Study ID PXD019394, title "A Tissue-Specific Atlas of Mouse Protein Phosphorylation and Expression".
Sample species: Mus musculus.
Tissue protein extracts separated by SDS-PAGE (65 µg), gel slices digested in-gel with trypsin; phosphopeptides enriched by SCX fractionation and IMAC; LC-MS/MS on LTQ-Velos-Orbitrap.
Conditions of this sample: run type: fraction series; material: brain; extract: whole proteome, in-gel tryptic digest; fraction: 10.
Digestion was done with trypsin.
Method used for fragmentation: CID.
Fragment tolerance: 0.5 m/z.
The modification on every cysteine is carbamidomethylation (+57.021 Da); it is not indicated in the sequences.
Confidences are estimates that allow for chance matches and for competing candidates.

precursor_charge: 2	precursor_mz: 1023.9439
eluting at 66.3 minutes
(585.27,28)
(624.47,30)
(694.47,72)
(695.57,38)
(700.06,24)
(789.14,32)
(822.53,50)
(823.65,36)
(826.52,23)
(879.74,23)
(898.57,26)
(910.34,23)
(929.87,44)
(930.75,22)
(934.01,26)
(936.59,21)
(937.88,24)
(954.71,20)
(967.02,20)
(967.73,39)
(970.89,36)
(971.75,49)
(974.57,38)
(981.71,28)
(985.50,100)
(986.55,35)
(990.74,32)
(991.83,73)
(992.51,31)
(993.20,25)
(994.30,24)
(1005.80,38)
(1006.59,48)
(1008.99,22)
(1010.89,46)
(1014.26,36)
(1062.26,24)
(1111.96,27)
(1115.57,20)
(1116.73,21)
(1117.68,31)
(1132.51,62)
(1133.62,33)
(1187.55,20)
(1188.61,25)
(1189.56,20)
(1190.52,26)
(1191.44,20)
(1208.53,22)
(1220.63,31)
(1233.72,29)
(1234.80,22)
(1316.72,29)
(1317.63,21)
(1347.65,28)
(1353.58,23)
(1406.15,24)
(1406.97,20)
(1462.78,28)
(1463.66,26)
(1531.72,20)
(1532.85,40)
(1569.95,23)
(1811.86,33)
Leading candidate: NPDEEDNTFYQSLM[Oxidation]SLK
Reliability: 90%
Mass error: -7.6 ppm; Matched intensity: 34%; Backbone bonds with an ion: 8 of 16; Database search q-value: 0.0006; From protein: Latexin (Lxn, P70202); Protein positions: 98-114; Protein's organism: Mus musculus; Observed mass: 2045.873 Da; Residues the ladder does not order: P2-E5, S12-K17
Peaks accounted for: 694.47 y(6); 822.53 y(7) +Q; 985.50 y(8) +Y; 1132.51 y(9) +F; 1233.72 y(10) +T; 1347.65 y(11) +N; 1462.78 y(12) +D; 967.02 y(16)^2; 585.27 b(5); 700.06 b(6) +D; 1062.26 b(9) +NTF; 1353.58 b(11) +YQ; 1115.57 y(9)-NH3; 1208.53 b(10)-NH3; 695.57 y(6) 13C; 986.55 y(8) 13C; 1133.62 y(9) 13C; 1234.80 y(10) 13C; 1463.66 y(12) 13C